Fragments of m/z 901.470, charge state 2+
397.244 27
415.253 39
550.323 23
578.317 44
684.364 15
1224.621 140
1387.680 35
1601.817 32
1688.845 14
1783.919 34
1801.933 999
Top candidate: LSK[+86.0368]YPSENLHDAITK
Estimated confidence: low
Neutral mass: 1800.925 Da
Fragment matches:
- b3-H2O, 397.244
- b3, 415.253
- a4, 550.323
- b4, 578.317
- y6, 684.364
- y11, 1224.621
- y12, 1387.680
- y13, 1601.817
- y14, 1688.845
- precursor, 1801.933

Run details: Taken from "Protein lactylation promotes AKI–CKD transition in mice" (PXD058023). The biological material was derived from Mus musculus. Proteolysis: trypsin. Measurements were performed with timsTOF Pro as the instrument. Where isotope peaks gave a fragment's charge, it was converted to its singly charged m/z.